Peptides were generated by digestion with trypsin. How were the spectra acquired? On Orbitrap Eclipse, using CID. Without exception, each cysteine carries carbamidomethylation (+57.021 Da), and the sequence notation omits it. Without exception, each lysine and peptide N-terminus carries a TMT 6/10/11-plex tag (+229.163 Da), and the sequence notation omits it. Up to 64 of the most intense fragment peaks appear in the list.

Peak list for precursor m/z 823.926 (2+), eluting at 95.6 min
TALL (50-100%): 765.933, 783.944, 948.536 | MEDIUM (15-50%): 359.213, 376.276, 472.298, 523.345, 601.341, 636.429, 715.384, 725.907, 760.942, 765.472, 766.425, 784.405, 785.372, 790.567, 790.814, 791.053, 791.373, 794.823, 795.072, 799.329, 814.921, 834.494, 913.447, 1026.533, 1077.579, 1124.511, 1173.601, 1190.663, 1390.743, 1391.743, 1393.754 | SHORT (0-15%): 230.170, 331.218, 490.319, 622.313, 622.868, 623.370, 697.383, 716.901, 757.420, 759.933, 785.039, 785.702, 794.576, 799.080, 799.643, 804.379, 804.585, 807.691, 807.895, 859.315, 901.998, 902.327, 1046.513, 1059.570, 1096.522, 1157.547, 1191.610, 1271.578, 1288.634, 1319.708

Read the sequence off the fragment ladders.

For precursor m/z 823.926 and charge 2+: neutral mass 1645.837 Da.

y ladder from the C-terminus, baseline water + proton = 19.018:
y1 376.276: +357.258 = K(+229.16)
y2 523.345: +147.069 = F
y3 636.429: +113.084 = L/I
y4 765.472: +129.043 = E
y ion 1046.513: +281.041 = residues not identified by this step
y ion 1288.634: +242.121 = perhaps E + L/I, or N + Q (order unknown)
Intact peptide (MH+) less the final y ion: 358.21 = E with the terminal +229.16

For the b series, read from the N-terminus and start from a proton (1.007):
b1 359.213: +358.206 = E with the terminal +229.16
b2 472.298: +113.085 = L/I
b3 601.341: +129.043 = E
b4 715.384: +114.043 = N
b ion 1124.511: +409.127 = residues not identified by this step
b ion 1271.578: +147.067 = F
Step from the last b ion to MH+ less water: 357.26 = K(+229.16)

Joining the ladders at b 715.384 and y 765.472: 167.00 = S(+79.97)

Sequence matched: ELENS[Phospho]EIFK (theoretical mass 1645.837 Da). The steps do not tell L from I, so the letters chosen there are not shown by the ladders.

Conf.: 0.99
Fragment assignments: y6-H3PO4 (948.536) | y2 (523.345) | b3 (601.341) | y1 (376.276) | y5-H3PO4 (834.494) | y4 (765.472) | precursor-H2O(2+) (814.921) | b4 (715.384) | y3 (636.429) | b6-H3PO4 (913.447) | b5-H3PO4 (784.405) | y8-H3PO4 (1190.663) | b8-H3PO4 (1173.601) | b7-H3PO4 (1026.533) | b1 (359.213) | y7-H3PO4 (1077.579) | b2 (472.298) | b7 (1124.511) | b8 (1271.578) | y6 (1046.513) | whole tag (230.170) | a1 (331.218) | y8 (1288.634) | a7 (1096.522) | y7-H2O (1157.547)